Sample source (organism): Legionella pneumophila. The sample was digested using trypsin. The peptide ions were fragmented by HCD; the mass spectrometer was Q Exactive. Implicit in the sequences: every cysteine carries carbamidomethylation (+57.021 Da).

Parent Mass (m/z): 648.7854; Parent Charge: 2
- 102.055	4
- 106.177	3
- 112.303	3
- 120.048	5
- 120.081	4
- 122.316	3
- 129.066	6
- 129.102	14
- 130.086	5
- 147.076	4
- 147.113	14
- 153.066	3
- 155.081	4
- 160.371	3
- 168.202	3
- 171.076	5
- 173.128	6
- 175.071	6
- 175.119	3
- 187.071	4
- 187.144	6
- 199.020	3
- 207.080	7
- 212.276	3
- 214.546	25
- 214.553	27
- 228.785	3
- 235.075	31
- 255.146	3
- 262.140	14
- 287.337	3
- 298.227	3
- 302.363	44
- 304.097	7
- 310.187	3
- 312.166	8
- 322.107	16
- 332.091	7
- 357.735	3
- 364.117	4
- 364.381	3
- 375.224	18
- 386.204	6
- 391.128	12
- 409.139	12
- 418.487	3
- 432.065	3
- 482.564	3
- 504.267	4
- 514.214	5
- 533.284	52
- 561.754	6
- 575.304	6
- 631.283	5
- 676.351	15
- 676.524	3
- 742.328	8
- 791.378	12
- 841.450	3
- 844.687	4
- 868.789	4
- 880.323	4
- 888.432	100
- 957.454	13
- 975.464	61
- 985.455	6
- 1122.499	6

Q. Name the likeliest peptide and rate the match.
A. SSM[+15.9949]SPDTAELDK
Probability correct: 99%

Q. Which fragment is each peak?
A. 147.11 is y1; 262.14 is y2; 375.22 is y3; 504.27 is y4; 575.30 is y5; 676.35 is y6; 791.38 is y7; 888.43 is y8; 975.46 is y9; 1122.50 is y10; 561.75 is y10(2+); 175.07 is b2; 322.11 is b3; 409.14 is b4; 129.10 is y1-H2O; 130.09 is y1-NH3; 957.45 is y9-H2O; 304.10 is b3-H2O; 391.13 is b4-H2O; 147.08 is a2; 207.08 is int SM[+15.9949]-CO; 235.08 is int SM[+15.9949]; 514.21 is int PDTAE; 102.06 is immonium E

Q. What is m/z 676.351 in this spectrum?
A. m/z 676.351 is due to y6, that is, the last 6 residues (TAELDK), charge 1+.

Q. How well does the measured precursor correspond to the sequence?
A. The theoretical m/z is 648.7848, which gives an error of +0.9 ppm.

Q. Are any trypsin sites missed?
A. Missed sites: 0.